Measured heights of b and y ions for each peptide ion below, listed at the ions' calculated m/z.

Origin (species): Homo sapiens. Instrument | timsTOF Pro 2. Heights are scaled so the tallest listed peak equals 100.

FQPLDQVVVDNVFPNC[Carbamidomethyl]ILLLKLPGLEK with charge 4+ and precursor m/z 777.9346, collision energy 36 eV
276.134|32 [b2],
276.155|22 [y2],
389.239|26 [y3],
486.271|34 [b4],
505.834|22 [y9^2],
543.314|16 [y5],
601.298|31 [b5],
618.918|49 [y11^2],
656.398|17 [y6],
729.357|61 [b6],
755.955|23 [y13^2],
784.493|22 [y7],
804.481|100 [y14^2],
828.425|83 [b7],
878.016|92 [y15^2],
897.577|27 [y8],
927.493|5 [b8],
927.550|27 [y16^2],
984.571|40 [y17^2],
1010.661|3 [y9],
1026.562|16 [b9],
1042.085|7 [y18^2],
1091.619|35 [y19^2],
1123.745|37 [y10],
1141.153|22 [y20^2],
1141.589|12 [b10],
1190.687|21 [y21^2],
1236.829|14 [y11],
1255.632|12 [b11],
1312.230|7 [y23^2],
1354.700|30 [b12],
1607.955|3 [y14]

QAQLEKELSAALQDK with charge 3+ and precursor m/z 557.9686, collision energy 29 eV
328.162|49 [b3],
366.698|65 [y7^2],
390.198|55 [y3],
414.217|91 [b7^2],
423.240|86 [y8^2],
503.282|60 [y4],
549.793|100 [b10^2],
551.809|53 [y10^2],
570.288|45 [b5],
574.320|66 [y5],
616.330|52 [y11^2],
645.357|51 [y6],
672.872|38 [y12^2],
698.383|59 [b6],
732.389|99 [y7],
736.901|84 [y13^2],
763.396|47 [b14^2],
772.420|74 [y14^2],
827.426|54 [b7],
845.473|30 [y8],
974.515|48 [y9],
1231.653|39 [y11]

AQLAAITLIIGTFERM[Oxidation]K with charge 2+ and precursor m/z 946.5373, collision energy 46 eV
313.187|49 [b3],
384.224|100 [b4],
450.249|66 [y3],
455.261|53 [b5],
568.345|55 [b6],
579.292|22 [y4],
669.393|79 [b7],
782.477|65 [b8],
827.408|72 [y6],
884.429|92 [y7],
895.561|80 [b9],
997.514|52 [y8],
1008.645|33 [b10],
1110.598|75 [y9],
1223.682|70 [y10],
1324.729|40 [y11],
1437.813|51 [y12],
1508.850|21 [y13]

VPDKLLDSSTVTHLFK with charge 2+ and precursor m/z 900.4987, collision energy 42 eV
407.265|66 [y3],
440.250|100 [b4],
544.324|76 [y4],
553.334|49 [b5],
645.372|36 [y5],
666.419|70 [b6],
744.440|18 [y6],
781.445|70 [b7],
845.488|61 [y7],
932.520|57 [y8],
1019.552|55 [y9],
1056.557|26 [b10],
1134.579|65 [y10],
1247.663|16 [y11],
1360.747|28 [y12]